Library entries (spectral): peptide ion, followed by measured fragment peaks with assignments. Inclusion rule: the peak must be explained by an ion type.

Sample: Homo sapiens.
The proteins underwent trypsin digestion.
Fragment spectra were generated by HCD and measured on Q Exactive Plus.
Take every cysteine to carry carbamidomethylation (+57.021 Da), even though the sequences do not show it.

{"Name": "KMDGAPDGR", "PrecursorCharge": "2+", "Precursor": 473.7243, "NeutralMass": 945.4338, "mz": [70.066, 84.081, 101.108, 104.053, 175.119, 232.140, 260.142, 375.173, 444.219, 465.212, 503.226, 572.278, 687.306, 715.302, 818.346], "h": [11, 100, 10, 7, 10, 52, 4, 3, 8, 3, 3, 21, 31, 4, 22], "annotation": ["immonium P", "immonium K-NH3", "a1+", "immonium M", "y1+", "y2+", "b2+", "b3+", "y4+", "parent-NH3++", "b5+", "y6+", "y7+", "b7+", "y8+"]}
Estimated probability: 99%

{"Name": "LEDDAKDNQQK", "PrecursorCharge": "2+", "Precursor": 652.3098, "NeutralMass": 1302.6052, "mz": [129.102, 130.086, 147.113, 215.139, 243.134, 257.161, 275.171, 416.220, 473.732, 500.240, 517.271, 522.732, 531.244, 586.758, 595.766, 632.296, 643.795, 760.382, 831.421, 946.443, 1044.456, 1061.483], "h": [52, 10, 39, 100, 66, 8, 11, 10, 12, 8, 26, 13, 34, 13, 42, 39, 9, 25, 33, 12, 9, 43], "annotation": ["y1-H2O+", "y1-NH3+", "y1+", "a2+", "b2+", "y2-H2O+", "y2+", "y7++", "y8++", "y4-NH3+", "y4+", "y9-NH3++", "y9++", "y10-H2O++", "y10++", "y5+", "parent-NH3++", "y6+", "y7+", "y8+", "y9-NH3+", "y9+"]}
Estimated probability: 99%

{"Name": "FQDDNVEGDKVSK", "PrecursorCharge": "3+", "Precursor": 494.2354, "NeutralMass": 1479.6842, "mz": [120.081, 129.102, 130.086, 147.113, 231.061, 234.145, 276.133, 333.212, 345.104, 488.253, 594.774, 603.296, 620.226, 633.358, 658.800, 744.378, 762.399], "h": [100, 29, 9, 20, 3, 11, 9, 3, 7, 5, 2, 17, 6, 12, 6, 5, 14], "annotation": ["immonium F", "y1-H2O+", "y1-NH3+", "y1+", "internal-DD", "y2+", "b2+", "y3+", "internal-DDN", "y9++", "y11-NH3++", "y11++", "b5+", "y6+", "b12-H2O++", "y7-H2O+", "y7+"]}
Estimated probability: 99%

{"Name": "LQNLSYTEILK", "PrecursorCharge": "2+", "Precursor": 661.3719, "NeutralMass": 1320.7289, "mz": [129.102, 136.075, 147.113, 225.122, 242.149, 243.109, 260.197, 356.192, 373.279, 595.826, 603.370, 766.437, 853.465, 966.548, 1080.591, 1191.622], "h": [19, 38, 24, 41, 100, 11, 16, 40, 14, 15, 16, 22, 62, 23, 86, 14], "annotation": ["y1-H2O+", "immonium Y", "y1+", "b2-NH3+", "b2+", "internal-QN", "y2+", "b3+", "y3+", "y10-H2O++", "y5+", "y6+", "y7+", "y8+", "y9+", "y10-NH3+"]}
Estimated probability: 99%